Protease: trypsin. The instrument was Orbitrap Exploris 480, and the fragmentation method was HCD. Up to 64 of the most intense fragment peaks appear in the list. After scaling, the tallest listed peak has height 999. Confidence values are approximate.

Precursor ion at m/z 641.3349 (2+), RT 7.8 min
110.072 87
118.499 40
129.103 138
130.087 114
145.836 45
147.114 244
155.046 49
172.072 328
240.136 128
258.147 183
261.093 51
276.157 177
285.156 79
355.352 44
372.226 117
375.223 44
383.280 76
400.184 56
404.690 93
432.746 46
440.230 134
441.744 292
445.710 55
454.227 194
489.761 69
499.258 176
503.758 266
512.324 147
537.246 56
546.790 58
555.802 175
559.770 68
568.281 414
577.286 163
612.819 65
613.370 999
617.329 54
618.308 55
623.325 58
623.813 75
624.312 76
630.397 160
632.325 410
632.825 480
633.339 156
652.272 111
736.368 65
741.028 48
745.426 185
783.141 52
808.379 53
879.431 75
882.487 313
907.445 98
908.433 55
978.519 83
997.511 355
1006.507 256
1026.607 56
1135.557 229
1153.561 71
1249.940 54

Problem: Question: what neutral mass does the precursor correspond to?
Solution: 1280.655 Da. Working: subtract the proton mass 1.00728 from the m/z, then multiply by 2.

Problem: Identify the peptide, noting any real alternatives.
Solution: GNIDHDRVVEK
P(correct): 99%

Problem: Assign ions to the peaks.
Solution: imm H at 110.072, y1-18 at 129.103, y1-17 at 130.087, y1 at 147.114, b2-17 at 155.046, b2 at 172.072, y2-18 at 258.147, y2 at 276.157, b3 at 285.156, y3 at 375.223, b4 at 400.184, b7^2 at 404.690, y7-18^2 at 432.746, y7^2 at 441.744, b8-17^2 at 445.710, b8^2 at 454.227, y8^2 at 499.258, b9^2 at 503.758, b5 at 537.246, y9-18^2 at 546.790, y9^2 at 555.802, b10-17^2 at 559.770, b10^2 at 568.281, y10^2 at 612.819, y5-17 at 613.370, y5 at 630.397, p-18^2 at 632.325, p-17^2 at 632.825, b6 at 652.272, y6 at 745.426, b7 at 808.379, y7 at 882.487, b8 at 907.445, a9 at 978.519, y8 at 997.511, b9 at 1006.507, b10 at 1135.557

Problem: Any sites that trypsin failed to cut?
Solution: missed=1; after R7.